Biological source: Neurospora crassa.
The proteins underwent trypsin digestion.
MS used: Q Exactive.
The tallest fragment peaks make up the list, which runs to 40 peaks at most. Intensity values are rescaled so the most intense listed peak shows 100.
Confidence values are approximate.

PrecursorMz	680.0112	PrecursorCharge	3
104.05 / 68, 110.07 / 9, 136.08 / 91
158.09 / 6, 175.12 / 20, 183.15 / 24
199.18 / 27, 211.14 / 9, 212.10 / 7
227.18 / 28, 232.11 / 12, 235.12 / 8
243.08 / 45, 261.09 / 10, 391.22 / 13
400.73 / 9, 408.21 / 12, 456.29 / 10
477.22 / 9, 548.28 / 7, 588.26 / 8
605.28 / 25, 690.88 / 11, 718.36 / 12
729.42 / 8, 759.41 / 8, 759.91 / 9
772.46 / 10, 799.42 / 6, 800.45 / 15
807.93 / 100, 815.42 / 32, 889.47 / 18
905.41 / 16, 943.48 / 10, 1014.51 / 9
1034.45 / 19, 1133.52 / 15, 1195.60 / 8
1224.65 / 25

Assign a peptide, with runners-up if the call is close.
{"[+42.0106]-SMYPHRPIAGAPIQNMGR": "firm"}

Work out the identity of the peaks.
y1 at 175.12, y4 at 477.22, y5 at 605.28, y6 at 718.36, y7 at 815.42, y7++ at 408.21, y9 at 943.48, y10 at 1014.51, y12 at 1224.65, y13++ at 690.88, y14++ at 759.41, y15++ at 807.93, y16++ at 889.47, b2 at 261.09, y1-NH3 at 158.09, y5-NH3 at 588.26, y15-NH3++ at 799.42, b2-H2O at 243.08, internal-PI-CO at 183.15, internal-PI at 211.14, internal-PH at 235.12, internal-PHR at 391.22, imm. M at 104.05, imm. H at 110.07, imm. Y at 136.08, y14++ 13C at 759.91

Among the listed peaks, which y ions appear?
y1, y4, y5, y6, y7, y9, y10, y12, y13, y14, y15 and y16.

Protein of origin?
Transcriptional repressor rco-1 (rco-1, P78706), residues 2 to 19.